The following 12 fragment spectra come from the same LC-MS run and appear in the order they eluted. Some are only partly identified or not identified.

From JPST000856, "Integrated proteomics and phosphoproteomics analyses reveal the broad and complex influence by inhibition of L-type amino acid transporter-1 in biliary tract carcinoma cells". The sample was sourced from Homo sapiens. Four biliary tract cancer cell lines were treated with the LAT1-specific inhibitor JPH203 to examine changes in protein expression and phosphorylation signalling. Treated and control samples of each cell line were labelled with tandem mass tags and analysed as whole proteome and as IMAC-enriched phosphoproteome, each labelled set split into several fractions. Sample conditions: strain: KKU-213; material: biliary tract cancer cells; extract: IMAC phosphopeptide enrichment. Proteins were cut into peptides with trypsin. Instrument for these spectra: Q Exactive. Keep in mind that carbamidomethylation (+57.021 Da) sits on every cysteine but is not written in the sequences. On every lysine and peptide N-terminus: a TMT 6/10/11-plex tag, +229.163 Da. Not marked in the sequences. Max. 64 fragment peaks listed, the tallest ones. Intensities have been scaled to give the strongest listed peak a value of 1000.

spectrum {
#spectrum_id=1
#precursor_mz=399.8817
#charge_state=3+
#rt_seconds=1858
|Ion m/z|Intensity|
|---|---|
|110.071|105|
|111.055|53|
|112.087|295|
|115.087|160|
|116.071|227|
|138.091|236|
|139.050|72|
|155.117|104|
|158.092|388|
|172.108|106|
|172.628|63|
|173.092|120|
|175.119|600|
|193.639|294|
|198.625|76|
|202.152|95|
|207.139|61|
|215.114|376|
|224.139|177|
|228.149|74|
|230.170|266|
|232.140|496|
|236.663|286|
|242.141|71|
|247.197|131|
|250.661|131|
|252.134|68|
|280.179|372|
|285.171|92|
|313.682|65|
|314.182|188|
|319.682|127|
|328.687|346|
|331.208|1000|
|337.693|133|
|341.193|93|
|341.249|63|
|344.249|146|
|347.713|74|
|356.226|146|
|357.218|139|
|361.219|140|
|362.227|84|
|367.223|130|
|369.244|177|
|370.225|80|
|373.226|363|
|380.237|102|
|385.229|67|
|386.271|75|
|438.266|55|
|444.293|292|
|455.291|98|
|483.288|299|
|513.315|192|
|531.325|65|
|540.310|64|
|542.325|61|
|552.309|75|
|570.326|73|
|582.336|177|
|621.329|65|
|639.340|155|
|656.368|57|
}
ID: RNS(+79.97)SIVGR
ID confidence: likely, 80%
Could also be: RNSS(+79.97)IVGR, long shot, 20%
Matched peaks, assuming the first: 112.087 (imm(R-NH3)); 158.092 (y1-NH3); 175.119 (y1); 193.639 (b1++); 215.114 (y2-NH3); 230.170 (cleaved tag); 232.140 (y2); 250.661 (b2++); 285.171 (b3-H3PO4++); 314.182 (y3-NH3); 328.687 (b4-H3PO4++); 331.208 (y3); 367.223 (parent-H3PO4+++); 385.229 (b5-H3PO4++); 386.271 (b1); 444.293 (y4); 483.288 (b2-NH3); 513.315 (y5-H2O); 531.325 (y5); 656.368 (b4-H3PO4)

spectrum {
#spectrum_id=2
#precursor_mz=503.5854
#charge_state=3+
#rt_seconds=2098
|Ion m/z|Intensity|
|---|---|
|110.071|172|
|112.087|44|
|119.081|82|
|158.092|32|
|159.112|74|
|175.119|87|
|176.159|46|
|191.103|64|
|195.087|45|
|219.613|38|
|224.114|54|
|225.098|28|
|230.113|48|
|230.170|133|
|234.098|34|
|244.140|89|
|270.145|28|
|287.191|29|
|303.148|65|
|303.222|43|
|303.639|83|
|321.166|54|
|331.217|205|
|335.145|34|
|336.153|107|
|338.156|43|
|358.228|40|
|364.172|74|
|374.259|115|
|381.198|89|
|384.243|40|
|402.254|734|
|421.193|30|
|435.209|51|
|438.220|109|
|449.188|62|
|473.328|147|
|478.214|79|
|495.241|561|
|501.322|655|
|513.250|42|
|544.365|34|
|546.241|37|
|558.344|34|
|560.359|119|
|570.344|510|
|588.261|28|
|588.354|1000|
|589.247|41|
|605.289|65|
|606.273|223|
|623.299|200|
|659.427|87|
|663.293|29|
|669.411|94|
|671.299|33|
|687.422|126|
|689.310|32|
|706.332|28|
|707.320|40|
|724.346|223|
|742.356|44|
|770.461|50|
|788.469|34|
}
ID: TAVSVTQGGHS(+79.97)R
ID confidence: near certain, 99%
Mods: phosphorylation on S11
Intensity explained: 77%
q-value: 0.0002
Order taken from the database: Q7-S11
Matched peaks: 110.071 (imm(H)); 112.087 (imm(R-NH3)); 158.092 (y1-NH3); 175.119 (y1); 191.103 (y3-H3PO4++); 195.087 (int(GH)); 219.613 (y4-H3PO4++); 230.113 (int(TQ)); 230.170 (cleaved tag); 244.140 (y2-H3PO4); 303.222 (a1); 331.217 (b1); 374.259 (a2); 381.198 (y3-H3PO4); 384.243 (b2-H2O); 402.254 (b2); 438.220 (y4-H3PO4); 473.328 (a3); 495.241 (y5-H3PO4); 501.322 (b3); 560.359 (a4); 570.344 (b4-H2O); 588.354 (b4); 623.299 (y6-H3PO4); 659.427 (a5); 669.411 (b5-H2O); 687.422 (b5); 724.346 (y7-H3PO4); 770.461 (b6-H2O); 788.469 (b6)

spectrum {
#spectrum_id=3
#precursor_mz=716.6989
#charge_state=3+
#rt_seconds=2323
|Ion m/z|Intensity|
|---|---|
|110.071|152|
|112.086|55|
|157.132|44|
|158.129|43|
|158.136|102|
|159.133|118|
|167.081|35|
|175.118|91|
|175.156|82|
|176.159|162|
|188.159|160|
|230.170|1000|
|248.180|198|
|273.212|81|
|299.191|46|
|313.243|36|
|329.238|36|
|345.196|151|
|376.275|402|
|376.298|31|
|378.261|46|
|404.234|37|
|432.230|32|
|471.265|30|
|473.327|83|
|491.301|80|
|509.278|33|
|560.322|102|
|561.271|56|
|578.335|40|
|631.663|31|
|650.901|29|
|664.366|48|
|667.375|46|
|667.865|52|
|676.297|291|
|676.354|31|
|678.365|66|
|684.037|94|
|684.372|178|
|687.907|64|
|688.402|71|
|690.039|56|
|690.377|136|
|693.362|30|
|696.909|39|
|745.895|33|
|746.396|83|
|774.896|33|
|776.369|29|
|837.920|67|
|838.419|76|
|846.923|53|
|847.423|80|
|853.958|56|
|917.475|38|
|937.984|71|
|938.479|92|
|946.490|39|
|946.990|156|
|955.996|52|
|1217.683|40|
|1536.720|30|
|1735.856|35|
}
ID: DSEDVS(+79.97)KRDSDK
ID confidence: very likely, 95%
Could also be: DSEDVSKRDS(+79.97)DK, long shot, 5%
Mods: phosphorylation on S6
Intensity explained: 47%
Order taken from the database: V5-R8
Matched peaks, assuming the first: 112.086 (imm(R-NH3)); 230.170 (cleaved tag); 345.196 (b1); 376.275 (y1); 404.234 (a2); 432.230 (b2); 491.301 (y2); 560.322 (y3-H2O); 561.271 (b3); 578.335 (y3); 676.297 (b4); 684.037 (parent-H3PO4+++); 684.372 (parent-H3PO4+++ 13C); 687.907 (y8-H3PO4++); 693.362 (y4); 837.920 (b11-H3PO4++); 838.419 (b11-H3PO4++ 13C)

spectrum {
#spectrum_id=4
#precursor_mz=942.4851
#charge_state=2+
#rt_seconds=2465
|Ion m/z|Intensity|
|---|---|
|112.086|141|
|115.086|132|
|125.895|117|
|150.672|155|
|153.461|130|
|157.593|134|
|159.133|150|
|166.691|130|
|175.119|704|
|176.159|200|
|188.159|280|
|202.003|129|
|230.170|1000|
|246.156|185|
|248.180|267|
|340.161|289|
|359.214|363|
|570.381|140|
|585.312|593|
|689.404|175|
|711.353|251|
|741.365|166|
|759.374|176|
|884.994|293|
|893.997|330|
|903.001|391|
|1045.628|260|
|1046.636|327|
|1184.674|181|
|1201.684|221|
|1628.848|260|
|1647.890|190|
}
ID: ELKTDSS(+79.97)PNQAR
ID confidence: very likely, 85%
Could also be: none of these, long shot, 15%
Mods: phosphorylation on S7
Intensity explained: 50%
Order taken from the database: L2-D5, S6-S7, P8-Q10
Matched peaks: 112.086 (imm(R-NH3)); 175.119 (y1); 230.170 (cleaved tag); 246.156 (y2); 340.161 (int(PNQ)); 359.214 (b1); 585.312 (y5); 741.365 (y7-H3PO4); 1045.628 (b5); 1046.636 (b5 13C); 1201.684 (b7-H3PO4)

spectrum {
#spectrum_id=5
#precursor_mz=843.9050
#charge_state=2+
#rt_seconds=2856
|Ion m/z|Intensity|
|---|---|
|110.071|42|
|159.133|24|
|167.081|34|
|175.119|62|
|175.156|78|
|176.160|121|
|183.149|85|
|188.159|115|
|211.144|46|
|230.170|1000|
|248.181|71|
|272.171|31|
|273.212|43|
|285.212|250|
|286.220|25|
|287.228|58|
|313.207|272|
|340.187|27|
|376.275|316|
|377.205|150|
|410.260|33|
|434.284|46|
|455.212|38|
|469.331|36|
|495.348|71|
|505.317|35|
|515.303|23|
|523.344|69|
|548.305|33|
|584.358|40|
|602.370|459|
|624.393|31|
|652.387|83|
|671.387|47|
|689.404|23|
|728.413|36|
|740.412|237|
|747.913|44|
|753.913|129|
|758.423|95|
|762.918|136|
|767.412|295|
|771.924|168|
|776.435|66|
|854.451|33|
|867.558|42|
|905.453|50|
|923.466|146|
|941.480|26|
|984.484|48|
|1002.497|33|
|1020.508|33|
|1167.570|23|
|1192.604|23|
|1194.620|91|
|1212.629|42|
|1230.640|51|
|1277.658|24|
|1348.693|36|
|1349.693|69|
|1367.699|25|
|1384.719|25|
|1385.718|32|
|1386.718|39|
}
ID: M(+15.99)PIEDSS(+79.97)PEK
ID confidence: toss-up, 50%
Could also be: M(+15.99)PIEDS(+79.97)SPEK, toss-up, 50%
Matched peaks, assuming the first: 230.170 (cleaved tag); 340.187 (int(PIE)); 376.275 (y1); 377.205 (b1); 410.260 (b2-CH4SO); 455.212 (int(PIED)); 505.317 (y2); 523.344 (b3-CH4SO); 584.358 (y3-H2O); 602.370 (y3); 652.387 (b4-CH4SO); 671.387 (y4-H3PO4); 758.423 (y5-H3PO4); 767.412 (b5-CH4SO); 854.451 (b6-CH4SO); 1002.497 (y7-H3PO4); 1212.629 (y9-H3PO4)

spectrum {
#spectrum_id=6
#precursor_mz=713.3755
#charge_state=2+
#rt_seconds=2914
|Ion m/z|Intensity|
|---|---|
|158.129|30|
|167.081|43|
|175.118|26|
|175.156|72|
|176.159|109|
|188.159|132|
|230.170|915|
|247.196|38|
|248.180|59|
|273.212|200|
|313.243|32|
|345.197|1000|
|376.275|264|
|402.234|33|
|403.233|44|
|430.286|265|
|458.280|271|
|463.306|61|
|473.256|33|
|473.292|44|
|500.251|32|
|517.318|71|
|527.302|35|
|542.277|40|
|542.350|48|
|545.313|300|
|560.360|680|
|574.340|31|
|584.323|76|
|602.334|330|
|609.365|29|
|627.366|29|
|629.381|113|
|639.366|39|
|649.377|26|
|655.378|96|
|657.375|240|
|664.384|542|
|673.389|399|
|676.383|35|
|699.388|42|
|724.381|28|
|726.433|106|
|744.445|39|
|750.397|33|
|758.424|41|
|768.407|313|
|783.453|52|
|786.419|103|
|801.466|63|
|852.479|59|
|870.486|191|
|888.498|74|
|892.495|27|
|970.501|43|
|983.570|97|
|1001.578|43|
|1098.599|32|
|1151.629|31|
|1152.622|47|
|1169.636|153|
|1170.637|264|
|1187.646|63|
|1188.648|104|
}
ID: DISGPS(+79.97)PSK
ID confidence: near certain, 99%
Mods: phosphorylation on S6
Intensity explained: 65%
Order taken from the database: none
Matched peaks: 230.170 (cleaved tag); 345.197 (b1); 376.275 (y1); 430.286 (a2); 458.280 (b2); 463.306 (y2); 517.318 (a3); 527.302 (b3-H2O); 542.350 (y3-H2O); 545.313 (b3); 560.360 (y3); 574.340 (a4); 584.323 (b4-H2O); 602.334 (b4); 629.381 (y4-H3PO4); 664.384 (parent-H3PO4++); 699.388 (b5); 726.433 (y5-H3PO4); 768.407 (b6-H3PO4); 783.453 (y6-H3PO4); 870.486 (y7-H3PO4); 983.570 (y8-H3PO4)

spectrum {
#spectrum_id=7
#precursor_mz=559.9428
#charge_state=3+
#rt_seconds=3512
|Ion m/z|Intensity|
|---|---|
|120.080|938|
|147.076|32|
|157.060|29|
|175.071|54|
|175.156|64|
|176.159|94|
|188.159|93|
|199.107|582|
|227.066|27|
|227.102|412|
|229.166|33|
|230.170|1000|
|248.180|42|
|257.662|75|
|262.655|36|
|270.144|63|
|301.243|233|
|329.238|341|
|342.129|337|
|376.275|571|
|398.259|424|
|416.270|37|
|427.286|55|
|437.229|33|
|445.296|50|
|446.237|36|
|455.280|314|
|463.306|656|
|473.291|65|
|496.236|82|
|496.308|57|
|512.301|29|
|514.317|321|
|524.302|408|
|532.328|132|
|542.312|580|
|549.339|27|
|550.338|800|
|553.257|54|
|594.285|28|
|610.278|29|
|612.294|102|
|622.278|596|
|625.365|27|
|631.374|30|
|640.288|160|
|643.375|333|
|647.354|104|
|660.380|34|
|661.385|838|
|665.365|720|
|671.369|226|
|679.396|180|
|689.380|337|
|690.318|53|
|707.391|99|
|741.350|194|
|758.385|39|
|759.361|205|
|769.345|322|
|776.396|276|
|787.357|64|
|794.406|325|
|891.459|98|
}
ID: VS(+79.97)GSFPEDSSK
ID confidence: near certain, 99%
Mods: phosphorylation on S2
Intensity explained: 75%
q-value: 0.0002
Order taken from the database: none
Matched peaks: 120.080 (imm(F)); 147.076 (int(SS-CO)); 157.060 (int(SS-H2O)); 175.071 (int(SS)); 199.107 (int(PE-CO)); 227.102 (int(PE)); 230.170 (cleaved tag); 301.243 (a1); 329.238 (b1); 342.129 (int(PED)); 376.275 (y1); 398.259 (b2-H3PO4); 437.229 (y6-H2O++); 445.296 (y2-H2O); 446.237 (y6++); 455.280 (b3-H3PO4); 463.306 (y2); 496.236 (b2); 532.328 (y3-H2O); 542.312 (b4-H3PO4); 550.338 (y3); 553.257 (b3); 612.294 (a4); 622.278 (b4-H2O); 640.288 (b4); 647.354 (y4-H2O); 665.365 (y4); 689.380 (b5-H3PO4); 759.361 (a5); 769.345 (b5-H2O); 776.396 (y5-H2O); 787.357 (b5); 794.406 (y5); 891.459 (y6)

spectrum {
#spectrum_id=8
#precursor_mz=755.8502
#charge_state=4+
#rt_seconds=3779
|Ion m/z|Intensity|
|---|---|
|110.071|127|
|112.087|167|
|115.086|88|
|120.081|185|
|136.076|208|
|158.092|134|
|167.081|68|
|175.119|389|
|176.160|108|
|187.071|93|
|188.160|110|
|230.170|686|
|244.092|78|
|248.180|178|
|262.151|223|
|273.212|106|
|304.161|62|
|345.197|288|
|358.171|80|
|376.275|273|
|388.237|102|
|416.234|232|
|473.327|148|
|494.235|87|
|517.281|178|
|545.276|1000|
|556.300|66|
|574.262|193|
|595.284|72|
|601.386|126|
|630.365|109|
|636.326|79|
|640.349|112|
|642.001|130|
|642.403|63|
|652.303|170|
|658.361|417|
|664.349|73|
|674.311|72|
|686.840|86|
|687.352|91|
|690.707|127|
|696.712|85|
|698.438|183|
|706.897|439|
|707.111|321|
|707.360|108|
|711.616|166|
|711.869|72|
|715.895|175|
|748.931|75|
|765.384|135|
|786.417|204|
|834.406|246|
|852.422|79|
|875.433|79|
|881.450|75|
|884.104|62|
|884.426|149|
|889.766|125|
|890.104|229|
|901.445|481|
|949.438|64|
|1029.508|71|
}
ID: DAELQDQEFGKRDS(+79.97)LGTYS(+79.97)SR
ID confidence: likely, 80%
Could also be: DAELQDQEFGKRDS(+79.97)LGTYSS(+79.97)R, long shot, 10%; DAELQDQEFGKRDS(+79.97)LGT(+79.97)YSSR, long shot, 10%
Matched peaks, assuming the first: 112.087 (imm(R-NH3)); 120.081 (imm(F)); 136.076 (imm(Y)); 158.092 (y1-NH3); 175.119 (y1); 230.170 (cleaved tag); 244.092 (int(QD)); 262.151 (y2); 345.197 (b1); 388.237 (a2); 416.234 (b2); 494.235 (y4-H3PO4); 517.281 (a3); 545.276 (b3); 595.284 (y5-H3PO4); 630.365 (a4); 640.349 (b4-H2O); 652.303 (y6-H3PO4); 658.361 (b4); 664.349 (b13+++); 765.384 (y7-H3PO4); 786.417 (b5); 884.426 (b6-NH3); 901.445 (b6); 1029.508 (b7)

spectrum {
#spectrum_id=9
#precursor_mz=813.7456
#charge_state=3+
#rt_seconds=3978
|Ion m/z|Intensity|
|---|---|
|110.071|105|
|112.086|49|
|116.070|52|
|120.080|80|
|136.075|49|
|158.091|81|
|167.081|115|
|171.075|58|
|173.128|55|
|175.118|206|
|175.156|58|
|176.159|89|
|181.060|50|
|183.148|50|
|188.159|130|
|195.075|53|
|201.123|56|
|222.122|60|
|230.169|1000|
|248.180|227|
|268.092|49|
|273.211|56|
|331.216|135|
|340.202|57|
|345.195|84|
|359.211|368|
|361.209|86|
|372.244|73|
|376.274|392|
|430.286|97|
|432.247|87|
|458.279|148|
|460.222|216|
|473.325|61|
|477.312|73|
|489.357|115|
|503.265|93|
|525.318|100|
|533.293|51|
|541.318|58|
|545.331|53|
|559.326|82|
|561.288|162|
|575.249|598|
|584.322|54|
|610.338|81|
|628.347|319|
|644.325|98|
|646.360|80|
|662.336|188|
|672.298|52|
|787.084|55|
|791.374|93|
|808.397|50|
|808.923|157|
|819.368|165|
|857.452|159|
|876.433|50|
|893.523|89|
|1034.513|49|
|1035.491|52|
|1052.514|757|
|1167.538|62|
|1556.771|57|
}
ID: EVTS(+79.97)PPPEEDRFQELK
ID confidence: near certain, 98%
Mods: phosphorylation on S4
Intensity explained: 39%
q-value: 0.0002
Order taken from the database: P6-D10, F12-E14
Matched peaks: 112.086 (imm(R-NH3)); 120.080 (imm(F)); 230.169 (cleaved tag); 331.216 (a1); 359.211 (b1); 376.274 (y1); 430.286 (a2); 458.279 (b2); 489.357 (y2); 525.318 (y6++); 541.318 (b3-H2O); 559.326 (b3); 628.347 (b4-H3PO4); 808.923 (y11++); 857.452 (y12++); 893.523 (y5)

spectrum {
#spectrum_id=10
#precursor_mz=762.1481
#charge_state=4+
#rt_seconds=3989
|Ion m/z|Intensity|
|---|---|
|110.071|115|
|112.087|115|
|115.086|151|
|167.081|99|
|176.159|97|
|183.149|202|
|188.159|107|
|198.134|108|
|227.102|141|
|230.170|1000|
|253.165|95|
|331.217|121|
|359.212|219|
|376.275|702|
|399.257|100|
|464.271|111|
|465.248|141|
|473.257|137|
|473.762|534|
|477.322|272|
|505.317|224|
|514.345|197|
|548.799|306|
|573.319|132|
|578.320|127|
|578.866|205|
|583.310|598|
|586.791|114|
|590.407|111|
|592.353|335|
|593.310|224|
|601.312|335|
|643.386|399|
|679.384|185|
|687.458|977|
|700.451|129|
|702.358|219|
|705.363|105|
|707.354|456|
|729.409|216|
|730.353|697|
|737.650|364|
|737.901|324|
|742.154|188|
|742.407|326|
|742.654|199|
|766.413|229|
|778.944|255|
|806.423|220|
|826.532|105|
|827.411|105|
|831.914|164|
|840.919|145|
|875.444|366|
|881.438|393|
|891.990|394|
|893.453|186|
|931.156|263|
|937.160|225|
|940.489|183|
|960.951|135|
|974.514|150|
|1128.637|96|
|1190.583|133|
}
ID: ENQEPLRS(+79.97)PEVGDEEALRPLTK
ID confidence: near certain, 99%
Mods: phosphorylation on S8
Intensity explained: 53%
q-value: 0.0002
Order taken from the database: P9-E10, G12-D13, A16-R18
Matched peaks: 112.087 (imm(R-NH3)); 227.102 (int(EP)); 230.170 (cleaved tag); 331.217 (a1); 359.212 (b1); 376.275 (y1); 473.257 (b2); 477.322 (y2); 514.345 (y7++); 548.799 (b7++); 573.319 (a3); 578.866 (y8++); 590.407 (y3); 601.312 (b3); 643.386 (y9++); 687.458 (y4); 702.358 (a4); 729.409 (y11++); 730.353 (b4); 737.650 (parent-H3PO4++++); 737.901 (parent-H3PO4++++ 13C); 778.944 (y12++); 826.532 (y5-NH3); 827.411 (b5); 831.914 (b13-H3PO4++); 891.990 (y14++); 940.489 (b6); 960.951 (b15-H3PO4++)

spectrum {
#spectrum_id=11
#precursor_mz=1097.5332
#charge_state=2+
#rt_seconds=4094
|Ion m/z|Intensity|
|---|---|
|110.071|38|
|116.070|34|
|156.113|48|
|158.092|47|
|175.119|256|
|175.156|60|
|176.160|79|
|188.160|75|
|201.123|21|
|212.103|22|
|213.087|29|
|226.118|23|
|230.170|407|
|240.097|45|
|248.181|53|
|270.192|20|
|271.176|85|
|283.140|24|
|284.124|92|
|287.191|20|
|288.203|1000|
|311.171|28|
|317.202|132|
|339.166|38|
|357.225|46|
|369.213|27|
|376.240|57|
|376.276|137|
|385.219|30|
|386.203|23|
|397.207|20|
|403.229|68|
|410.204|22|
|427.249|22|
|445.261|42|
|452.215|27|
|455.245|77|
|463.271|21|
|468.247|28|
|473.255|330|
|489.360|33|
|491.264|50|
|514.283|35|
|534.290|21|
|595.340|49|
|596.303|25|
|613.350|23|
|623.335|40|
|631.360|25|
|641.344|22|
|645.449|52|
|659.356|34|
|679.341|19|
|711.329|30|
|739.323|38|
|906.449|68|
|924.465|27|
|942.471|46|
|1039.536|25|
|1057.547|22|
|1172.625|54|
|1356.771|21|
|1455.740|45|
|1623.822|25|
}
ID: SSS(+79.97)PAPADIAQTVQEDLR
ID confidence: likely, 75%
Could also be: SS(+79.97)SPAPADIAQTVQEDLR, long shot, 10%
Matched peaks, assuming the first: 158.092 (y1-NH3); 175.119 (y1); 201.123 (int(TV)); 230.170 (cleaved tag); 270.192 (y2-H2O); 271.176 (y2-NH3); 284.124 (int(PAD)); 288.203 (y2); 317.202 (b1); 376.240 (a2); 385.219 (y3-H2O); 386.203 (y3-NH3); 397.207 (int(PADI)); 403.229 (y3); 452.215 (int(PAPAD)); 468.247 (int(PADIA)); 473.255 (b3-H3PO4); 596.303 (int(PADIAQ)); 641.344 (b5-H3PO4); 711.329 (a5); 739.323 (b5); 924.465 (b8-H3PO4); 1172.625 (y10); 1455.740 (y13); 1623.822 (y15)

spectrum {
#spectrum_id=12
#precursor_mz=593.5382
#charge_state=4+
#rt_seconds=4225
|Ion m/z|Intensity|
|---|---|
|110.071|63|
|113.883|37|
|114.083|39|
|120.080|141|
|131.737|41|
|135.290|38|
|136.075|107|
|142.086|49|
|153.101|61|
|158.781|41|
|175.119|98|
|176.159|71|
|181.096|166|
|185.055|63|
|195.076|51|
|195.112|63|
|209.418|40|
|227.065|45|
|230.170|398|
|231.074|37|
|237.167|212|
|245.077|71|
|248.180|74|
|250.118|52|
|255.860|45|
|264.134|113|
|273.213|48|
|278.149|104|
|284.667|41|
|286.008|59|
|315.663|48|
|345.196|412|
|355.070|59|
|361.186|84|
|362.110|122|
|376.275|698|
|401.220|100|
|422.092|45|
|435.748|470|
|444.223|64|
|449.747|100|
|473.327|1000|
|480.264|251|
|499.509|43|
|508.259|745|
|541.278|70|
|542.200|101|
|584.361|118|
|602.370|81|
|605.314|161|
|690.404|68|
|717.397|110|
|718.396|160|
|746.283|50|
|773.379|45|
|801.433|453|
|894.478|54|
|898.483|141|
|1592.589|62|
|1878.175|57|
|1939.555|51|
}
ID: DYPLT(+79.97)PPPS(+79.97)PTVDEPK
ID confidence: very likely, 85%
Could also be: DYPLT(+79.97)PPPSPT(+79.97)VDEPK, long shot, 15%
Mods: phosphorylation on T5 and phosphorylation on S9
Intensity explained: 64%
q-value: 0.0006
Order taken from the database: T5-V12
Matched peaks, assuming the first: 136.075 (imm(Y)); 195.112 (int(PP)); 227.065 (int(DE-H2O)); 230.170 (cleaved tag); 237.167 (y2++); 245.077 (int(DE)); 345.196 (b1); 362.110 (int(PPS(+79.97))); 376.275 (y1); 473.327 (y2); 480.264 (a2); 508.259 (b2); 584.361 (y3-H2O); 602.370 (y3); 605.314 (b3); 690.404 (a4); 717.397 (y4); 718.396 (b4); 801.433 (b5-H3PO4); 898.483 (b6-H3PO4)